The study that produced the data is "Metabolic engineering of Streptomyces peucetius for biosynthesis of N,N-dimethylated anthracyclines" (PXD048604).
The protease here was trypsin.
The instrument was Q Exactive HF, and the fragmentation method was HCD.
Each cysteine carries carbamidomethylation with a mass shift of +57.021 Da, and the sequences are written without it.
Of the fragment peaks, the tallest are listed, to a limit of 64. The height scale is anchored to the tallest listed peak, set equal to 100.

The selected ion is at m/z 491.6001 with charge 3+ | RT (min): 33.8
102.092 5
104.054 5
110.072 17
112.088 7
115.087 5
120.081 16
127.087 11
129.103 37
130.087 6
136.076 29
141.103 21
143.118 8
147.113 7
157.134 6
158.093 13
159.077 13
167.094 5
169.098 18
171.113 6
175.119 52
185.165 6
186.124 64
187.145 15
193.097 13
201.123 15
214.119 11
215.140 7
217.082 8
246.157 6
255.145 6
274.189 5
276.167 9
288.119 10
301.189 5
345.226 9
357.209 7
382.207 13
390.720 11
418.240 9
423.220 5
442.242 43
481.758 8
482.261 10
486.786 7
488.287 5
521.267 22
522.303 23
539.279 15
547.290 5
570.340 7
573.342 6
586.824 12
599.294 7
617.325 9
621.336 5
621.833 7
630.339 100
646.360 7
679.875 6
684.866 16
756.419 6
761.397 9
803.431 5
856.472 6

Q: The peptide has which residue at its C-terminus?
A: The residue is arginine (R).

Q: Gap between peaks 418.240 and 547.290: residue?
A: Observed difference: 129.050. Matching residue: glutamate (E). Residue mass: 129.043.

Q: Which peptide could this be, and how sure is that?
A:
#1 NVSEAVARVEGVSR [99%]

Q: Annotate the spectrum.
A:
mz,ion
112.088,imm(R-NH3)
158.093,y1-NH3+
175.119,y1+
186.124,a2+
214.119,b2+
288.119,internal-SEA
418.240,y4+
442.242,internal-RVEG
486.786,y9++
522.303,y10++
547.290,y5+
586.824,y11++
621.336,y12-H2O++
621.833,y12-NH3++
630.339,y12++
646.360,y6+
679.875,y13++
856.472,y8-NH3+

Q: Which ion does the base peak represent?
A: m/z 630.339 is identified as y12++, representing the last 12 residues (SEAVARVEGVSR), charge 2+.

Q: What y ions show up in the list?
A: y1, y4, y5, y6, y9, y10, y11, y12 and y13.

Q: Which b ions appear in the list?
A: b2.